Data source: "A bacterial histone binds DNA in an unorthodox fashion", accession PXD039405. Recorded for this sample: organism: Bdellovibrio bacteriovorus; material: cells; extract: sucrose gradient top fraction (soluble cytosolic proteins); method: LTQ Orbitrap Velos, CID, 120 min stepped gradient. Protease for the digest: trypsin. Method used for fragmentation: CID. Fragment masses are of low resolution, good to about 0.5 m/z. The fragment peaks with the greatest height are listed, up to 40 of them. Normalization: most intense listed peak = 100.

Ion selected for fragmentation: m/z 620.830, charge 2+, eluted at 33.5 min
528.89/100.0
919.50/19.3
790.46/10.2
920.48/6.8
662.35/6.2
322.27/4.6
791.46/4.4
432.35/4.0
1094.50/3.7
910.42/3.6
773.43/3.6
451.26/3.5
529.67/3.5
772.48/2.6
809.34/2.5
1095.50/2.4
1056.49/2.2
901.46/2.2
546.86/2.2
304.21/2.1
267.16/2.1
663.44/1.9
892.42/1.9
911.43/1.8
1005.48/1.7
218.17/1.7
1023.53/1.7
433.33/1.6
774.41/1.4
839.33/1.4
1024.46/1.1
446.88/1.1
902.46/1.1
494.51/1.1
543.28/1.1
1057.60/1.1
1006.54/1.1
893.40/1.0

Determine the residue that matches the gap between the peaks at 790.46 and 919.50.
The observed gap, 129.04, agrees with the residue mass of glutamate (E), 129.04.

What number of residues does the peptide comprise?
A total of 11 residues.

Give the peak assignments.
y2+ (218.17) | b3-H2O+ (304.21) | b3+ (322.27) | y4+ (432.35) | b4+ (451.26) | y9++ (528.89) | y7-H2O+ (772.48) | y7-NH3+ (773.43) | y7-NH3+ iso1 (774.41) | y7+ (790.46) | b7+ (809.34) | b8-H2O+ (892.42) | y8-H2O+ (901.46) | b8+ (910.42) | b8+ iso1 (911.43) | y8+ (919.50) | y8+ iso1 (920.48) | b9-H2O+ (1005.48) | b9+ (1023.53) | b9+ iso1 (1024.46) | y9+ (1056.49) | y9+ iso1 (1057.60) | b10+ (1094.50) | b10+ iso1 (1095.50)

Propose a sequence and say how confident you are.
LAHEQTETLAK
Estimated probability: 99%
Other candidates: -

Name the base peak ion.
m/z 528.89 = y9++; the last 9 residues (HEQTETLAK), charge 2+.

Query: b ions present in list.
b3, b4, b7, b8, b9 and b10.

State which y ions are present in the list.
y2, y4, y7, y8 and y9.